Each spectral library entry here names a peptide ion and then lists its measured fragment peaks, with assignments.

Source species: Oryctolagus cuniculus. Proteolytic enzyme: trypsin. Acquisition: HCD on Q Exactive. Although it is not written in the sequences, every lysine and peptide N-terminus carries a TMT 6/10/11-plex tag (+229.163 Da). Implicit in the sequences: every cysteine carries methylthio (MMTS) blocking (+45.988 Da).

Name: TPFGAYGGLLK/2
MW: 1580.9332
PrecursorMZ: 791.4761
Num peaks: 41
110.926 55
113.503 57
114.461 55
115.992 65
120.081 70 Imm-F
125.451 59
137.782 57
166.537 62
173.149 131
175.156 181
188.159 59
198.301 59
213.077 61
217.133 108 internal-PF-CO
228.310 80
230.170 999 tag ion
245.002 64
245.128 61 internal-PF
287.191 124
302.149 138 internal-PFG
303.222 292 a1
331.218 614 b1
376.276 275 y1
381.593 64
387.248 71
391.197 73 internal-YGGL
395.995 67
403.250 59
456.767 73
489.359 241 y2
659.465 133 y4
703.396 81 b5
716.485 306 y5
739.032 66
811.521 67
866.466 82 b6
879.546 165 y6
1007.604 186 y8
1093.584 83 b9
1251.718 159 y10
1424.806 98
Match confidence: very strong

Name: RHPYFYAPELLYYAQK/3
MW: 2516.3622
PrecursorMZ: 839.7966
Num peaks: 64
101.071 55 Imm-Q
119.049 46
136.076 993 Imm-Y
169.097 55 internal-AP
199.108 168 internal-PE-CO
199.180 50 internal-LL-CO
207.113 75 internal-YA-CO
227.102 501 internal-PE
227.175 49 internal-LL
230.170 573 tag ion
235.108 45 internal-YA
243.134 50 internal-EL
249.160 79
261.123 66 internal-PY
262.168 49 b2^2+
298.139 65 internal-APE
299.138 166 internal-YY-CO
327.133 82 internal-YY
340.186 315 internal-PEL
344.249 126
369.717 86 y4^2+
376.275 512 y1
378.229 182
383.712 60 b4-NH3^2+
386.271 200 b1
392.226 218 b4^2+
425.276 49
443.249 88
451.763 180
457.246 59 b5-NH3^2+
465.760 397 b5^2+
487.307 133 y2-NH3
504.334 545 y2
506.304 109 b2-NH3
523.330 96 b2
533.295 340
547.292 437 b6^2+
568.811 113
574.294 56 b7-NH3^2+
575.371 843 y3
582.811 501 b7^2+
631.336 159 b8^2+
681.861 272
695.360 48
695.858 999 b9^2+
738.437 618 y4
738.905 136
752.400 338 b10^2+
808.945 100 b11^2+
901.498 473 y5
913.486 54 b5-NH3
930.515 82 b5
1014.580 158 y6
1065.584 107 a6
1093.581 120 b6
1136.620 291 a7
1147.582 49 b7-NH3
1164.614 186 b7
1353.751 82 y9
1362.711 58 a9
1363.716 79 a9 isotope
1390.709 195 b9
1503.784 47 b10
1588.867 70
Match confidence: very strong

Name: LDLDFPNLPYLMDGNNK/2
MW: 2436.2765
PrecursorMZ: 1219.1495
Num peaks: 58
101.865 31
108.775 35
146.012 40
163.519 39
170.784 35
183.303 33
188.159 66
212.103 134 internal-PN
228.451 57
229.167 46
230.170 892 tag ion
232.024 36
233.129 49 internal-PY-CO
261.123 82 internal-PY
291.338 36
297.191 39
315.259 141 a1
325.186 84 internal-PNL
343.254 160 b1
374.207 48 internal-LPY
376.275 148 y1
395.363 40
404.482 34
458.280 512 b2
490.318 157 y2
496.330 34
543.370 40 a3
571.364 111 b3
585.300 43 internal-PNLPY
605.267 43
614.409 64
620.276 44 internal-PYLMD
644.354 55 y4-NH3
661.383 398 y4
686.391 999 b4
687.447 53
728.774 39
776.409 142 y5
790.119 52
805.469 90 a5
832.451 41
833.458 156 b5
907.448 105 y6
930.512 52 b6
945.033 56
1016.555 51 a7
1020.531 105 y7
1044.554 123 b7
1124.028 52
1129.636 100 a8
1157.631 115 b8
1169.414 42
1280.646 313 y9
1394.730 60
1566.808 42
1604.820 62 y12
2102.280 48
2382.093 54
Match confidence: very strong